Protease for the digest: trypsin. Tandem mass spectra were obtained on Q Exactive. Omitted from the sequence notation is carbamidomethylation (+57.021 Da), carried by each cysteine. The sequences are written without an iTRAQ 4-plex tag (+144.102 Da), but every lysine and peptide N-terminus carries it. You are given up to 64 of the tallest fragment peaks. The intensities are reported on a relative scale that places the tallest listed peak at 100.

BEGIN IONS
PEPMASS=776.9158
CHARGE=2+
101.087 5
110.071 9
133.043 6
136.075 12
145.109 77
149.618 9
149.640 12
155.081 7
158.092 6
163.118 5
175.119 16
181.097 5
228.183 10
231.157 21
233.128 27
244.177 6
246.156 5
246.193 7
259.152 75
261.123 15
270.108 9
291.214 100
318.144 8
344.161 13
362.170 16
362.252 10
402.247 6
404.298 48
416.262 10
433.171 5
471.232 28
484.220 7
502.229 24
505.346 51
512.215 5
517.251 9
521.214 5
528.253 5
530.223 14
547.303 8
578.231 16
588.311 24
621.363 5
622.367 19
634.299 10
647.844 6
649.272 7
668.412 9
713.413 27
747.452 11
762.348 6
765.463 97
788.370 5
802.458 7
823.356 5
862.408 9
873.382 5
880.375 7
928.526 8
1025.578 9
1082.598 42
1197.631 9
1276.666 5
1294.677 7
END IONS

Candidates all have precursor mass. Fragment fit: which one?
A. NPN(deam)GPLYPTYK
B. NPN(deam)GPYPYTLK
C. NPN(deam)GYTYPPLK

The answer is B. Match counts for b and y ions: 10 for A, 15 for B and 10 for C.

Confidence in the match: very strong, 99%
Annotation:
mz,ion
291.21,y1
404.30,y2
505.35,y3
668.41,y4
765.46,y5
928.53,y6
1025.58,y7
1082.60,y8
1197.63,y9
1294.68,y10
647.84,y10++
259.15,b1
471.23,b3
528.25,b4
788.37,b6
747.45,y5-H2O
1276.67,y10-H2O
231.16,a1
155.08,GP internal
233.13,PY-CO internal
261.12,PY internal
270.11,PN(deam)G internal
318.14,GPY internal
344.16,PYT-H2O internal
362.17,PYT internal
433.17,N(deam)GPY internal
530.22,PN(deam)GPY internal
136.08,immonium Y
145.11,intact tag